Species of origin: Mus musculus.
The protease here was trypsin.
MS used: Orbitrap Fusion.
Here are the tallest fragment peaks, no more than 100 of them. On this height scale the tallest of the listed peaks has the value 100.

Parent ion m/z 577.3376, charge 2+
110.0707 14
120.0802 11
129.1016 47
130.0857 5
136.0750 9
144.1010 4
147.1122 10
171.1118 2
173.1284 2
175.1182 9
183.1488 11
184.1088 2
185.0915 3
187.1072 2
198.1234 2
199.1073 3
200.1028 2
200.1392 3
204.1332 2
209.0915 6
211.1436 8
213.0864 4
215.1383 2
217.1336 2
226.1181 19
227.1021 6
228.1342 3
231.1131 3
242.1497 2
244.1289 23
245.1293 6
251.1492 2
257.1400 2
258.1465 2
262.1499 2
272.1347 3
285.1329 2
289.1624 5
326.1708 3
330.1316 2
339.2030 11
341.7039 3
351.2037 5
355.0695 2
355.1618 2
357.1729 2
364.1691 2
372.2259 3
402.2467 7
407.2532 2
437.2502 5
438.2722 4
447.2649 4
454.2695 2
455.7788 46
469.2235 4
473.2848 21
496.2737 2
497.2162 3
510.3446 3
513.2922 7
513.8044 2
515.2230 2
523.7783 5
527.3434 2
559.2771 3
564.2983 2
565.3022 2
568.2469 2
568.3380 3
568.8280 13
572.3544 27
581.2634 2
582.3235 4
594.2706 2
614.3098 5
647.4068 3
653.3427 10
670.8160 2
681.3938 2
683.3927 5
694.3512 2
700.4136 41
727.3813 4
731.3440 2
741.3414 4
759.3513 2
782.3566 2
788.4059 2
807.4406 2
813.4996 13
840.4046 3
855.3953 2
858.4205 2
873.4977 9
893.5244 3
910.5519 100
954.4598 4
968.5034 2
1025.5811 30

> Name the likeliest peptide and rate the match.
KDPLQVALNR
Match probability: 99%

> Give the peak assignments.
y8 (910.55) | y8++ (455.78) | y6 (700.41) | y9 (1025.58) | y5 (572.35) | b2 (244.13) | y4 (473.28) | b2-H2O (226.12) | precursor-NH3++ (568.83) | y7 (813.50) | internal PLQ (339.20) | internal PL-CO (183.15) | y1 (175.12) | internal PL (211.14) | y9++ (513.29) | y3 (402.25) | b2-NH3 (227.10) | b2 isotope (245.13) | y6-NH3 (683.39) | y2 (289.16) | internal DP (213.09) | internal PLQV (438.27) | y8-NH3++ (447.26) | b5 (582.32) | internal DP-CO (185.09) | internal DPL (326.17) | precursor-H2O++ (568.34) | internal QV-CO (200.14) | y8-NH3 (893.52) | internal QV (228.13) | y2-NH3 (272.13) | b6 (681.39) | b4 (454.27) | b5-NH3 (565.30) | internal LQ (242.15) | internal VA (171.11) | y7++ (407.25)

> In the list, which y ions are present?
y1, y2, y3, y4, y5, y6, y7, y8 and y9.